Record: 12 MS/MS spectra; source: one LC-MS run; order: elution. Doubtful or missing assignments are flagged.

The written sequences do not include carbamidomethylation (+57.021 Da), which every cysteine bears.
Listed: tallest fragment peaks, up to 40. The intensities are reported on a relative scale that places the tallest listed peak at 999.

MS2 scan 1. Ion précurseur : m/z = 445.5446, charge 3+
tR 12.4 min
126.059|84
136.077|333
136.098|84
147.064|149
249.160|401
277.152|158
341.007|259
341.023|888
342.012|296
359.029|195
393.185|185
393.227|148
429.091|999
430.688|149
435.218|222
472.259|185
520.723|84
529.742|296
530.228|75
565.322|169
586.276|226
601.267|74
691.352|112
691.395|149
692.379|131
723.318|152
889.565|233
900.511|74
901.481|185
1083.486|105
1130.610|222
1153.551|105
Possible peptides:
* YLTPHASSDESK - 90%
PTMs: none
Molecular formula: C57H87N15O22
Theoretical neutral mass: 1333.6150 Da
Backbone bonds with an ion: 4 of 11
Explained peaks:
* 136.077 = imm(Y)
* 249.160 = a2
* 277.152 = b2
* 393.185 = int(PHAS)
* 430.688 = y8 2+
* 520.723 = y10-H2O 2+
* 529.742 = y10 2+
* 586.276 = y11 2+
* 723.318 = y7
* 1083.486 = b10-H2O
* 1153.551 = y11-H2O

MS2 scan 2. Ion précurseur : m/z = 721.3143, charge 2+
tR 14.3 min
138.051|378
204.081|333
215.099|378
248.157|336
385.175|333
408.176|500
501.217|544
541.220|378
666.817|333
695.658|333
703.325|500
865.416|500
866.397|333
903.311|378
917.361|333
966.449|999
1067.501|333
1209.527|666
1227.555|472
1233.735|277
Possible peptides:
* VDCTTQESLCTK - 99%
PTMs: only the fixed ones
Molecular formula: C56H96N16O24S2
Theoretical neutral mass: 1440.6225 Da
Backbone bonds with an ion: 6 of 11
Explained peaks:
* 215.099 = b2
* 248.157 = y2
* 408.176 = y3
* 865.416 = y7
* 903.311 = b8-H2O
* 966.449 = y8
* 1067.501 = y9
* 1209.527 = y10-H2O
* 1227.555 = y10

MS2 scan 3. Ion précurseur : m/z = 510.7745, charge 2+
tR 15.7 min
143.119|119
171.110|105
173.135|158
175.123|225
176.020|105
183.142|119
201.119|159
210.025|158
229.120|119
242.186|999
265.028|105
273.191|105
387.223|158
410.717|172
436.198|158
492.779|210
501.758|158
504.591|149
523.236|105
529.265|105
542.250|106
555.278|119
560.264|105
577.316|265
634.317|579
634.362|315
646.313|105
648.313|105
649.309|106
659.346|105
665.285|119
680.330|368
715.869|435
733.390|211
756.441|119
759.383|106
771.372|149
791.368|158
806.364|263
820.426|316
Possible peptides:
* VTSVGPAYAR - 99%
PTMs: none
Molecular formula: C45H73N13O14
Theoretical neutral mass: 1019.5400 Da
Backbone bonds with an ion: 5 of 9
Explained peaks:
* 175.123 = y1
* 201.119 = b2
* 229.120 = y2-NH3
* 387.223 = b4
* 410.717 = y8 2+
* 501.758 = prec-H2O 2+
* 560.264 = y5-NH3
* 577.316 = y5
* 634.317 = y6
* 733.390 = y7
* 820.426 = y8

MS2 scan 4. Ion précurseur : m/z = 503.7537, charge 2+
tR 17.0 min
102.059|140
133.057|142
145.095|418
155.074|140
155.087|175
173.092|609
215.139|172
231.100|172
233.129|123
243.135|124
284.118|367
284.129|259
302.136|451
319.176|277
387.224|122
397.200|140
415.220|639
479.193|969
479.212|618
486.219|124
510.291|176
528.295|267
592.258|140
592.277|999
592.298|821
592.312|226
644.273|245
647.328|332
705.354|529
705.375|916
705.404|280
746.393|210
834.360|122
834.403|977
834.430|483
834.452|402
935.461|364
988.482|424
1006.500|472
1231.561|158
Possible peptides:
* ATELLCGSR - 99%
PTMs: only the fixed ones
Molecular formula: C40H71N13O15S
Theoretical neutral mass: 1005.4913 Da
Backbone bonds with an ion: 6 of 8
Explained peaks:
* 145.095 = a2
* 155.087 = b2-H2O
* 173.092 = b2
* 215.139 = int(EL-CO)
* 231.100 = y4-H2O 2+
* 243.135 = int(EL)
* 284.129 = b3-H2O
* 302.136 = b3
* 319.176 = y3
* 387.224 = a4
* 397.200 = b4-H2O
* 415.220 = b4
* 479.212 = y4
* 510.291 = b5-H2O
* 528.295 = b5
* 592.277 = y5
* 705.375 = y6
* 834.403 = y7
* 935.461 = y8
* 1006.500 = prec

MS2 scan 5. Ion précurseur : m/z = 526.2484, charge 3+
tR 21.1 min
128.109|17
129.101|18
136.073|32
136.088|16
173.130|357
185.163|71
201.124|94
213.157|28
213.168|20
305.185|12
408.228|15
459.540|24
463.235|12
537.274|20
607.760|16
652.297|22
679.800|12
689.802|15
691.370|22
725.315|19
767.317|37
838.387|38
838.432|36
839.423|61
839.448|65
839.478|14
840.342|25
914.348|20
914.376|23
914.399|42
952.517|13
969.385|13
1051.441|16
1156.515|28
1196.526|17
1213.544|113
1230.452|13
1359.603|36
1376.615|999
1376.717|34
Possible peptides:
* SIYGNKFDDENFK - 99%
PTMs: none
Molecular formula: C71H101N17O24
Theoretical neutral mass: 1575.7205 Da
Backbone bonds with an ion: 8 of 12
Explained peaks:
* 129.101 = y1-H2O
* 136.073 = imm(Y)
* 173.130 = a2
* 201.124 = b2
* 408.228 = y3
* 459.540 = y11 3+
* 463.235 = b8 2+
* 537.274 = y4
* 652.297 = y5
* 679.800 = y11-H2O 2+
* 767.317 = y6
* 914.399 = y7
* 1156.515 = y9
* 1196.526 = y10-NH3
* 1213.544 = y10
* 1359.603 = y11-NH3
* 1376.615 = y11

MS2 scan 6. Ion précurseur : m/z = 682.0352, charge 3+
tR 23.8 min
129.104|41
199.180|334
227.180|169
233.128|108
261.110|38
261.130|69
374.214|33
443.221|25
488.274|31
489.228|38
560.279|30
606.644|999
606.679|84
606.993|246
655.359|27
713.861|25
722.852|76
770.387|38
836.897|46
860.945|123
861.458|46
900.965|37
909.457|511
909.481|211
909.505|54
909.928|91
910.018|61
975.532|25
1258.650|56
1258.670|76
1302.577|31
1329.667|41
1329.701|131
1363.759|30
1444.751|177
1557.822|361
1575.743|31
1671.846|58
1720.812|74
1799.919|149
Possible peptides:
* LLPYLDAGPENTEDKLKK - 90%
PTMs: none
Molecular formula: C92H150N22O30
Theoretical neutral mass: 2043.0888 Da
Backbone bonds with an ion: 7 of 17
Explained peaks:
* 129.104 = y1-H2O
* 199.180 = a2
* 227.180 = b2
* 488.274 = y8 2+
* 489.228 = int(PYLD)
* 560.279 = int(PYLDA)
* 606.644 = y16 3+
* 713.861 = y13-H2O 2+
* 722.852 = y13 2+
* 770.387 = y14-H2O 2+
* 860.945 = y15 2+
* 861.458 = y15 2+ isotope
* 900.965 = y16-NH3 2+
* 909.457 = y16 2+
* 975.532 = y8
* 1258.670 = y11
* 1329.701 = y12
* 1444.751 = y13
* 1557.822 = y14
* 1720.812 = y15
* 1799.919 = y16-H2O

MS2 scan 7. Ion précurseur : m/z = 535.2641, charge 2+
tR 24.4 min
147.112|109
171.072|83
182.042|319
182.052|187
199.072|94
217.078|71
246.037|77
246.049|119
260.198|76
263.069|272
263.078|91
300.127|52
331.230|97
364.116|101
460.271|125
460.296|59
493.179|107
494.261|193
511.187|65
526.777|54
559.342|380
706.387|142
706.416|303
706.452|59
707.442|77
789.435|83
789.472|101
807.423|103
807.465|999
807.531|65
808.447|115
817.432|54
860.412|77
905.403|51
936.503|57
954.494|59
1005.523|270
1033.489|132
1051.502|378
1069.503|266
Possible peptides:
* DM(ox)TFVEALK - 99%
PTMs: oxidation on M2
Molecular formula: C47H76N10O16S
Theoretical neutral mass: 1068.5161 Da
Backbone bonds with an ion: 8 of 8
Explained peaks:
* 147.112 = y1
* 199.072 = b2-CH4SO
* 260.198 = y2
* 263.069 = b2
* 331.230 = y3
* 364.116 = b3
* 460.271 = y4
* 493.179 = b4-H2O
* 511.187 = b4
* 559.342 = y5
* 706.416 = y6
* 789.435 = y7-H2O
* 807.465 = y7
* 905.403 = b8-H2O
* 936.503 = y8-H2O
* 954.494 = y8

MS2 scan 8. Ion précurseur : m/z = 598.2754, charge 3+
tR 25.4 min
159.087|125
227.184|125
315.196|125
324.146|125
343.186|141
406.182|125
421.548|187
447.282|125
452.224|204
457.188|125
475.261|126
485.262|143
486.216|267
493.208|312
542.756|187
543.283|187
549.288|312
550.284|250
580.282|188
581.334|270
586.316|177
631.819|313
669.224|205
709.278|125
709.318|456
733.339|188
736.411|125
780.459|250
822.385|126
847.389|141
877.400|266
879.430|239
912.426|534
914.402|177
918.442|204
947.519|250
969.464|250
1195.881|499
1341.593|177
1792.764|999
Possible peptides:
* KWHPDCFLCTICR - 90%
PTMs: only the fixed ones
Molecular formula: C78H117N23O20S3
Theoretical neutral mass: 1791.8007 Da
Backbone bonds with an ion: 5 of 12
Explained peaks:
* 324.146 = b5-NH3 2+
* 452.224 = b3
* 486.216 = b7 2+
* 542.756 = b8 2+
* 549.288 = b4
* 709.318 = y5
* 822.385 = y6
* 969.464 = y7
* 1341.593 = y10

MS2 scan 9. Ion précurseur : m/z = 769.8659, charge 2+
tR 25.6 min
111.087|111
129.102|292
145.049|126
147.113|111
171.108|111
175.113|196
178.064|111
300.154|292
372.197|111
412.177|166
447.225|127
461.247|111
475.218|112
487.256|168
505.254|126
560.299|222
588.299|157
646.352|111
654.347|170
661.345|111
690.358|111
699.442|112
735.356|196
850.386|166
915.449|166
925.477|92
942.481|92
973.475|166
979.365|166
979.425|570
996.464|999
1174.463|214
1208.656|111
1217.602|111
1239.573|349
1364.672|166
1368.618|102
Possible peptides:
* VAEFLEDM(ox)IDGQR - 90%
PTMs: oxidation on M8
Molecular formula: C65H103N17O24S
Theoretical neutral mass: 1537.7083 Da
Backbone bonds with an ion: 9 of 12
Explained peaks:
* 171.108 = b2
* 175.113 = y1
* 300.154 = b3
* 447.225 = b4
* 475.218 = y4
* 560.299 = b5
* 588.299 = y5
* 735.356 = y6
* 850.386 = y7
* 979.425 = y8
* 1239.573 = y10
* 1368.618 = y11

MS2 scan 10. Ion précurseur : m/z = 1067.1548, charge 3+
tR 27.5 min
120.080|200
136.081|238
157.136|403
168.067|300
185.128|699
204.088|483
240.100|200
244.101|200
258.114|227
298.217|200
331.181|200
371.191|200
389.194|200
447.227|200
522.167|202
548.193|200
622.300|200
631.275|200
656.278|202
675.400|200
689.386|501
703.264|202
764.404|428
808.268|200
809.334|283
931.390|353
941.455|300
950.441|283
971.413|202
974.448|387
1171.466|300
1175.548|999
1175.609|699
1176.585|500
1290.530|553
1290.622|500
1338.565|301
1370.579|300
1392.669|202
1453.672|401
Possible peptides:
* AACIGSNSAAASSILEQDYDPQCTTEQAIK - 60%
Explained peaks:
* 371.191 = int(LEQ)
* 656.278 = b7-H2O
* 689.386 = y6
* 950.441 = y8
* 974.448 = b11
* 1175.548 = y10
* 1290.622 = y11
* 1392.669 = y26 2+
* 1453.672 = y12

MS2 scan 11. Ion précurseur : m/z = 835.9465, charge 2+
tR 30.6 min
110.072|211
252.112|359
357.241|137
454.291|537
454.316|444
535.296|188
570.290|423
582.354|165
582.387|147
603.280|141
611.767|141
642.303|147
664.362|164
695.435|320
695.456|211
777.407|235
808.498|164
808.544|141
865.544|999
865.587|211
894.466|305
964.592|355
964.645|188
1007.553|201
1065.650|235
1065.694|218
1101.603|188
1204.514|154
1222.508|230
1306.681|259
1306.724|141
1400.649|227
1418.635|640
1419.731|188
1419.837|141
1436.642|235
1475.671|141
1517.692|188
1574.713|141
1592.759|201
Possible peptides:
* HNLGLELPNLPYYK - 90%
PTMs: none
Molecular formula: C79H119N19O21
Theoretical neutral mass: 1669.8828 Da
Backbone bonds with an ion: 6 of 13
Explained peaks:
* 110.072 = imm(H)
* 252.112 = b2
* 535.296 = b5
* 570.290 = y4
* 664.362 = b6
* 777.407 = b7
* 894.466 = y7
* 1007.553 = y8
* 1101.603 = b10
* 1306.724 = y11
* 1419.837 = y12

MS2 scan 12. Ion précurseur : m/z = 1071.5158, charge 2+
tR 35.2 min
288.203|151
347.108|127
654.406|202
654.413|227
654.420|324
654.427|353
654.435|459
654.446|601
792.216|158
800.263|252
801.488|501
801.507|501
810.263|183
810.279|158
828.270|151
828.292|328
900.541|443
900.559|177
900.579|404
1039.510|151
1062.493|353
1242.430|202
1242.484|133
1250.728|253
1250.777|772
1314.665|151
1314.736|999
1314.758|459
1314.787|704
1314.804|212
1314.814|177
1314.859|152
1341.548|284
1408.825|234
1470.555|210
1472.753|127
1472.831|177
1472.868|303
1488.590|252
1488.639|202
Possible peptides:
* YGECCGTPM(ox)GIVFPGLVLR - 90%
PTMs: oxidation on M9
Molecular formula: C94H148N24O27S3
Theoretical neutral mass: 2141.0108 Da
Backbone bonds with an ion: 6 of 18
Explained peaks:
* 288.203 = y2
* 347.108 = int(GEC)
* 654.427 = y6
* 800.263 = a7
* 801.507 = y7
* 810.263 = b7-H2O
* 828.270 = b7
* 900.559 = y8
* 1039.510 = prec-CH4SO 2+
* 1062.493 = prec-H2O 2+
* 1242.484 = b11
* 1250.777 = y12-CH4SO
* 1314.758 = y12
* 1341.548 = b12
* 1408.825 = y14-CH4SO
* 1470.555 = b13-H2O
* 1472.831 = y14
* 1488.590 = b13

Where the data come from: Organism of origin: Opisthorchis viverrini. Recorded for this sample: material: 120k extracellular vesicles from adult worm excretory/secretory products; medium: RPMI 1640 with 1% glucose; extract: intravesicular cargo proteins (sonication release); fraction: gel slice 5. Enzyme used for proteolysis: trypsin. For these measurements the instrument was TripleTOF 6600.